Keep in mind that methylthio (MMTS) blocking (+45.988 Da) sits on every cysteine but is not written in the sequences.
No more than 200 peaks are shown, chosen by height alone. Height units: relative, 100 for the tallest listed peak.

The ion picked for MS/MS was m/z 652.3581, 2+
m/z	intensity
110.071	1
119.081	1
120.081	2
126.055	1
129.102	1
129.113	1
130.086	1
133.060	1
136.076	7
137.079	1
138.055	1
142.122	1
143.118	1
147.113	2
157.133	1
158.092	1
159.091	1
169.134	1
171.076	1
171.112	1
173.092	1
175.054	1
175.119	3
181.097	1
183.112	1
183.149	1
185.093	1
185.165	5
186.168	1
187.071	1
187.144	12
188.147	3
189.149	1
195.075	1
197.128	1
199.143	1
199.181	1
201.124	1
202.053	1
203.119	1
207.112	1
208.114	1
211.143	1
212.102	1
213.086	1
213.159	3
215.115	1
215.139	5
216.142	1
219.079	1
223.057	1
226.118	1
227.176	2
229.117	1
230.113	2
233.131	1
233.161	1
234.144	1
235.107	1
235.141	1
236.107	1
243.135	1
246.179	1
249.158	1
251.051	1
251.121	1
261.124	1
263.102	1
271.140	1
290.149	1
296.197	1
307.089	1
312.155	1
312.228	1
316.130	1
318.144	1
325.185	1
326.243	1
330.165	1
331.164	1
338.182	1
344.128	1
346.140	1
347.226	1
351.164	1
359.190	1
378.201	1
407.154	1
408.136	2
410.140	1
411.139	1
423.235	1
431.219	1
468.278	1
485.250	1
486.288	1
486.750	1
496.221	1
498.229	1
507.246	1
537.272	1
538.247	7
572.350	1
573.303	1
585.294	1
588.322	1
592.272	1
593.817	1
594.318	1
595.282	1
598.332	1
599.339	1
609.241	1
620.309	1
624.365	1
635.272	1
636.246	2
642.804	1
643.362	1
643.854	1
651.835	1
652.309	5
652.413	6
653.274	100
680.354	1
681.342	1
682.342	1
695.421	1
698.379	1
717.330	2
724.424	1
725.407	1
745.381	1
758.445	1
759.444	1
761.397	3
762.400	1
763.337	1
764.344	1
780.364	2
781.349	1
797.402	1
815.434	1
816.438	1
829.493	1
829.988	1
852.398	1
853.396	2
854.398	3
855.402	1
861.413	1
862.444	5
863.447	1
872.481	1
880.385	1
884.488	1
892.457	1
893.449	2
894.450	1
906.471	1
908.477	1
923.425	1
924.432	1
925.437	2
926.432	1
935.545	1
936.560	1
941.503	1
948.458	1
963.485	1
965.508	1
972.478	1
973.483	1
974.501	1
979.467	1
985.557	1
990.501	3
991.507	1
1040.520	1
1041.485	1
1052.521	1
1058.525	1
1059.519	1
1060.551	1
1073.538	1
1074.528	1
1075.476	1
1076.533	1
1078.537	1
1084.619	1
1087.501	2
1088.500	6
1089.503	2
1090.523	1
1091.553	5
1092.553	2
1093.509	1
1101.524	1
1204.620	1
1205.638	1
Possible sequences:
* VLTQTYIFYR: secure
Elemental formula: C63H94N14O16 | Precursor error: +3.4 ppm | Protein: Cytochrome P450 4F4 (Cyp4f4, P51869) | Location: 34-43 | Measured neutral mass: 1302.702 Da | Order not shown by the fragments: V1-L2
Explained peaks: immonium F 120.081, immonium R 129.113, immonium Y 136.076, immonium Y iso1 137.079, y1-NH3 158.092, y1 175.119, a2 185.165, a2 iso1 186.168, b2 213.159, b3-H2O 296.197, internal TQT 331.164, y2 338.182, internal TYI 378.201, y3 485.250, y7-H2O++ 486.750, y8-H2O++ 537.272, y9-H2O++ 593.817, y9-H2O++ iso1 594.318, y4 598.332, y4 iso1 599.339, y5 761.397, y5 iso1 762.400, y6 862.444, y6 iso1 863.447, y7-NH3 973.483, y7 990.501, y7 iso1 991.507, y8-H2O 1073.538, y8-NH3 1074.528, y8 1091.553, y8 iso1 1092.553

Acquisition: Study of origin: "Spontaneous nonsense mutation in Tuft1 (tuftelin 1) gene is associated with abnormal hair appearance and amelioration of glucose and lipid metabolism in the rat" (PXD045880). Species sampled: Rattus norvegicus. The study asks how a spontaneous nonsense mutation in the Tuft1 gene, found in the BXH6 recombinant inbred rat strain, affects glucose and lipid metabolism. Liver proteomes of four wild-type and four Tuft1 mutant BXH6 rats were compared by label-free DDA proteomics. Sample conditions: strain: BXH6 recombinant inbred; material: liver; genotype: Tuft1 nonsense mutant. Peptides were generated by digestion with trypsin. The peptide ions were fragmented by HCD; the mass spectrometer was Orbitrap Exploris 480.